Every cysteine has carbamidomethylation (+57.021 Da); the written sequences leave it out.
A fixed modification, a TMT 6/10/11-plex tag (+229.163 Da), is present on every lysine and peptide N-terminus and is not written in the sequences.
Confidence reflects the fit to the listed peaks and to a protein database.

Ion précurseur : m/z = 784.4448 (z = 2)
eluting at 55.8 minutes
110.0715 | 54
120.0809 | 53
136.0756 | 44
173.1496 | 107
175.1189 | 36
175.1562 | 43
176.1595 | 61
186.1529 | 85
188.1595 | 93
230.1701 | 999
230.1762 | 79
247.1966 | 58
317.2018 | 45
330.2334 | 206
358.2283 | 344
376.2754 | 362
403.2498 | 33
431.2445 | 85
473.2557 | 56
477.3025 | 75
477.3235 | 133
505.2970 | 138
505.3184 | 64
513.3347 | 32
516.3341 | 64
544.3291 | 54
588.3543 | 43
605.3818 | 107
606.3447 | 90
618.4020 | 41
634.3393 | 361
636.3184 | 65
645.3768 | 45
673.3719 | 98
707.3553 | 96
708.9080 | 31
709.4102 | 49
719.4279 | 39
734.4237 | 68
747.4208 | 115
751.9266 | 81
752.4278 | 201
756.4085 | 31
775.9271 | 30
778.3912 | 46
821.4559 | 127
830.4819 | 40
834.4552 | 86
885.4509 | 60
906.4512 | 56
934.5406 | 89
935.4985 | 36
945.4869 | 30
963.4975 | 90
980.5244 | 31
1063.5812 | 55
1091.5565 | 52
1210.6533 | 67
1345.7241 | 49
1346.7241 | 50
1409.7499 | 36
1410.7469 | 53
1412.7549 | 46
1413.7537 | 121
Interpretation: QFELSEQTK, confident, 99%
PTMs: only the fixed ones | Formula: C64[13C]8H116N14[15N]2O22 | Matched intensity: 61% | Bond coverage: 8 of 8 | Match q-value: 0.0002 | From protein: Deoxyribonuclease TATDN1 (TATDN1, Q6P1N9) | Location: 135-143 | Precursor neutral mass: 1566.875 Da | Residues the ladder does not order: none
Ion assignments: 120.0809: imm(F), 230.1701: cleaved tag, 330.2334: a1, 358.2283: b1, 376.2754: y1, 477.3025: a2, 477.3235: y2, 505.2970: b2, 588.3543: y3-NH3, 605.3818: y3, 606.3447: a3, 634.3393: b3, 719.4279: a4, 734.4237: y4, 747.4208: b4, 775.9271: prec-NH3++, 821.4559: y5, 834.4552: b5, 934.5406: y6, 935.4985: a6, 945.4869: b6-H2O, 963.4975: b6, 1063.5812: y7, 1091.5565: b7, 1210.6533: y8

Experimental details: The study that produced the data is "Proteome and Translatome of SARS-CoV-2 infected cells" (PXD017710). The sample analysed here came from Homo sapiens. Recorded for this sample: run type: fraction series; material: cells; fraction: 3. The proteins were cleaved with trypsin. Spectra were acquired by HCD fragmentation; the instrument was Q Exactive HF.